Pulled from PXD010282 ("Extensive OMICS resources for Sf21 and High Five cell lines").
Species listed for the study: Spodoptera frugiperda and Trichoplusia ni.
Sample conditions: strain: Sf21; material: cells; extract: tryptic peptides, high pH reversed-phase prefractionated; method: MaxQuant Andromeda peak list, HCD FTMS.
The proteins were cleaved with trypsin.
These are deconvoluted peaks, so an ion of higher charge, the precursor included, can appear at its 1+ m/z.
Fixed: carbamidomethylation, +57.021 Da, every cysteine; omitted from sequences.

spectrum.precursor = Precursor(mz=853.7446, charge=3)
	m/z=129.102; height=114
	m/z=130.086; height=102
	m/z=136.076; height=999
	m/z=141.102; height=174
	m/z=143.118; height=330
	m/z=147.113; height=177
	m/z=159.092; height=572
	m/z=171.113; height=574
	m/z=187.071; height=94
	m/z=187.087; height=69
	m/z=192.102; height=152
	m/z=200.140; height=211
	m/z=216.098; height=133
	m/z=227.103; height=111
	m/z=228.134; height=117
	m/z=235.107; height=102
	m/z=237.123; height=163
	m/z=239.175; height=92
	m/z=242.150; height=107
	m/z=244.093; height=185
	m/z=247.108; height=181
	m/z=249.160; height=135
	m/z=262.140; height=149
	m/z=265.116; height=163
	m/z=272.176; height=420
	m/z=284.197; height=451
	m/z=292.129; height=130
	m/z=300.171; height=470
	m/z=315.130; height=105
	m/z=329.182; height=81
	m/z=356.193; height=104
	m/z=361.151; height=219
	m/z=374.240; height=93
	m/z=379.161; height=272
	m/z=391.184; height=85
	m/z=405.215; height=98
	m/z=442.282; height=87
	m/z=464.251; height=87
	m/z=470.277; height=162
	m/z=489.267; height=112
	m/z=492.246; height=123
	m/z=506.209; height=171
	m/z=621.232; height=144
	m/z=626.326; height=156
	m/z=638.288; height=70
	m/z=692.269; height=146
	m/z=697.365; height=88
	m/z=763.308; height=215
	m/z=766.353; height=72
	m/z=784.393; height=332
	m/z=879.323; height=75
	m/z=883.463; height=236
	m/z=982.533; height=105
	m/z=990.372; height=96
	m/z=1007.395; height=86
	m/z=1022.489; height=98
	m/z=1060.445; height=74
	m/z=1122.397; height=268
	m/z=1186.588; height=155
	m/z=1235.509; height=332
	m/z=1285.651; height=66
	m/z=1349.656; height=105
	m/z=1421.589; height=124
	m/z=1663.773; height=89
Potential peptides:
1. YTNLQYIGEGAYGM(+15.99)VVSAHDNIK 0.99
Mods: oxidation on M14 | Molecular formula: C113H171N29O37S | Monoisotopic mass: 2558.2111 Da | Mass error: +0.3 ppm | Intensity explained: 42% | Bond coverage: 14 of 22 | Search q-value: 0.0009 | Measured neutral mass: 2558.212 Da | Order taken from the database: Y1-T2, Q5-I7, G8-A11, G13-M14, N21-I22
Peak assignments: 129.102 -> y1-H2O; 130.086 -> y1-NH3; 136.076 -> Imm-Y; 147.113 -> y1; 237.123 -> a2; 244.093 -> int GEG; 247.108 -> b2-H2O; 265.116 -> b2; 292.129 -> int GAY; 315.130 -> int GEGA; 329.182 -> int TNL; 356.193 -> int NLQ; 361.151 -> b3-H2O; 374.240 -> y3; 379.161 -> b3; 405.215 -> int LQY; 464.251 -> a4; 489.267 -> y4; 492.246 -> b4; 626.326 -> y5; 697.365 -> y6; 784.393 -> y7; 883.463 -> y8; 982.533 -> y9; 1186.588 -> y11; 1285.651 -> y12-CH4SO; 1349.656 -> y12; 1663.773 -> y16